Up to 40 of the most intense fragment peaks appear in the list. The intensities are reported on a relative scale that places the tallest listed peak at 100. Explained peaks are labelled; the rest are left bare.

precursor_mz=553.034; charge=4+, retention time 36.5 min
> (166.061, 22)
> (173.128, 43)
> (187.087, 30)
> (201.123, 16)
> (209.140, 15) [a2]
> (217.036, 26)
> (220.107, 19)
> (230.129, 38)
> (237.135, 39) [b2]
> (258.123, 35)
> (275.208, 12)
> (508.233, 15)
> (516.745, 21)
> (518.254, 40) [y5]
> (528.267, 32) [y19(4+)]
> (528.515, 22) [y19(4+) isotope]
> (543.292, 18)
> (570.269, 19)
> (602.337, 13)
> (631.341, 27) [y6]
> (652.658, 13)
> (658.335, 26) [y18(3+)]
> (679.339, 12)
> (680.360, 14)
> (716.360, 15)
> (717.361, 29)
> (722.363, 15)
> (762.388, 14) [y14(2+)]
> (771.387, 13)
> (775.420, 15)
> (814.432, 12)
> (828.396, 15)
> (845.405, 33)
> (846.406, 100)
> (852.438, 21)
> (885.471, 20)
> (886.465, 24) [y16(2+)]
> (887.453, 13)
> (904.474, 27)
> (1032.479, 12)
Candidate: VHSNTFQDRLGVSHLGEQGK
Confidence: 0.90
Modified residues: none
Molecular formula: C94H149N31O31
Cleavages seen: 6 of 19
Taxon: Mus musculus
Observed mass: 2208.107 Da

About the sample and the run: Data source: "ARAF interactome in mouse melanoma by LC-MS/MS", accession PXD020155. Sampled organism(s): Mus musculus. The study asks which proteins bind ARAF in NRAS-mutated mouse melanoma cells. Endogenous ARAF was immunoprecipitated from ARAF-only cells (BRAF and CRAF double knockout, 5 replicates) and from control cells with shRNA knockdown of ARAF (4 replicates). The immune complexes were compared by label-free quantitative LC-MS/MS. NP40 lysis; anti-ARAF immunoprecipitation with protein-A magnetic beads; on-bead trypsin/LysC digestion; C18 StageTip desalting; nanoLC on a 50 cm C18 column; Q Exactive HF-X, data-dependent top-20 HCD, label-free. Sample details: strain: NRAS-mutated mouse melanoma cells; material: cultured melanoma cells; medium: HAM F-12 with 10% fetal bovine serum; extract: anti-ARAF immunoprecipitation, on-bead tryptic digest. The proteins underwent trypsin digestion. Spectra were acquired by HCD fragmentation; the instrument was Q Exactive HF-X.